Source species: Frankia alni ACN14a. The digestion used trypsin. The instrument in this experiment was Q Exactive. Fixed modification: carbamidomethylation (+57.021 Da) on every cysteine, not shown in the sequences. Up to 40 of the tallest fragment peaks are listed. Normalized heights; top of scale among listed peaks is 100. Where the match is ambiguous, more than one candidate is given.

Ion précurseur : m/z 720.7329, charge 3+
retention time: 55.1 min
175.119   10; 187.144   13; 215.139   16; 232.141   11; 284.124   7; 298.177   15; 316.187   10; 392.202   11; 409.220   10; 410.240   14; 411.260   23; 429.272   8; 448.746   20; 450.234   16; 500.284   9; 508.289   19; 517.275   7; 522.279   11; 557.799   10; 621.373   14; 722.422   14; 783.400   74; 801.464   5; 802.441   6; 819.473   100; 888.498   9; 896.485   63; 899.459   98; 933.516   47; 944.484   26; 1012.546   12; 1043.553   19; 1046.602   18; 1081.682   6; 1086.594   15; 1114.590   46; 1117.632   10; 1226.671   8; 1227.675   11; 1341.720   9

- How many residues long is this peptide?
  The peptide is 19 residues long.

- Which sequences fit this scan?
  LRTEPADIFALNPTIVYAR [99%]

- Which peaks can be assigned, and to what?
    819.47 y7
  783.40 b7
  896.49 b8
  933.52 y8
  1114.59 b10
  411.26 internal PTIV
  448.75 b8++
  1043.55 b9
  508.29 y4
  1046.60 y9
  215.14 internal TI
  1086.59 a10
  410.24 y7++
  621.37 y5
  722.42 y6
  187.14 internal TI-CO
  522.28 b9++
  1227.68 b11
  392.20 b7++
  1117.63 y10
  409.22 y3
  175.12 y1
  557.80 b10++
  1341.72 b12
  500.28 b4
  284.12 internal PAD
  802.44 y7-NH3
  801.46 y7-H2O

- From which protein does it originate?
  Formyl-CoA transferase (FRAAL0382, Q0RTP0), residues 123 to 141.

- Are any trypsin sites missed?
  Uncut after R2; total 1.

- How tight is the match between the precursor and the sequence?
  The theoretical m/z is 720.7319, which gives an error of +1.4 ppm.

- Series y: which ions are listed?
  y1, y3, y4, y5, y6, y7, y8, y9 and y10.